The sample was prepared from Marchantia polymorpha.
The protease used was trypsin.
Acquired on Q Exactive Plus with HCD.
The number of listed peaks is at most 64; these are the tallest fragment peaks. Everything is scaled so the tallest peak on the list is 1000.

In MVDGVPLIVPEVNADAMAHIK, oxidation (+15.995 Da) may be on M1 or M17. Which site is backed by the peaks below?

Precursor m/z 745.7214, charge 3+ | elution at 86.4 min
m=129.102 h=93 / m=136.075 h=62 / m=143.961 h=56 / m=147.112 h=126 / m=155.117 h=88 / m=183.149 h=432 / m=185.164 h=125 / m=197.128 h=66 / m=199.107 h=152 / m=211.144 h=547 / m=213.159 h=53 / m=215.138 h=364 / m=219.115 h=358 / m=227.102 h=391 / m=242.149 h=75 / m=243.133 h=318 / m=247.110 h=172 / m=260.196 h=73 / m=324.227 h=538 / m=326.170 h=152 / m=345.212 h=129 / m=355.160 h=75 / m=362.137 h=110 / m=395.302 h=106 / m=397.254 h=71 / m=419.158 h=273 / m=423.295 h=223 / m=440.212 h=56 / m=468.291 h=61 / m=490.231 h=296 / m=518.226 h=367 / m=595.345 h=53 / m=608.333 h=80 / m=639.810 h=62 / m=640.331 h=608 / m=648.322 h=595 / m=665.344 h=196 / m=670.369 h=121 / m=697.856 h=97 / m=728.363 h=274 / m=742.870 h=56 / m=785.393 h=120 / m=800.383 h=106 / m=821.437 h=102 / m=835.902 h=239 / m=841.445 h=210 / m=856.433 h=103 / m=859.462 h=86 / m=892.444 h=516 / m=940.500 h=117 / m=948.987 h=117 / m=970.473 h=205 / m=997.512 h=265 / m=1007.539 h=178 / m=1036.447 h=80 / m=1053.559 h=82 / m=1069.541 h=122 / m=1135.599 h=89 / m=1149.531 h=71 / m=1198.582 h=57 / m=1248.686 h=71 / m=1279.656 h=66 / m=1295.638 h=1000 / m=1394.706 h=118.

The modification sits at M1, so the peptide is M(+15.99)VDGVPLIVPEVNADAMAHIK. The evidence from b(5) at 518.226, y(12)^2+ at 648.322 and y(12) at 1295.638 fits M1 and not M17.

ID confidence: firm, 99%
Fragment annotation: 1295.638: y(12); 648.322: y(12)^2+; 324.227: internal PLI; 518.226: b(5); 219.115: a(2); 490.231: a(5); 728.363: b(7); 419.158: b(4); 423.295: internal VPLI; 841.445: b(8); 970.473: y(9); 247.110: b(2); 326.170: internal VPE; 147.112: y(1); 1069.541: y(10); 670.369: y(6); 785.393: y(7); 1394.706: y(13); 362.137: b(3); 856.433: y(8); 697.856: y(13)^2+; 129.102: y(1)-H2O; 859.462: y(16)^2+; 355.160: b(4)-CH4SO; 260.196: y(2); 397.254: y(3); 639.810: y(12)-NH3^2+; 468.291: y(4); 1198.582: y(11); 440.212: internal PEVN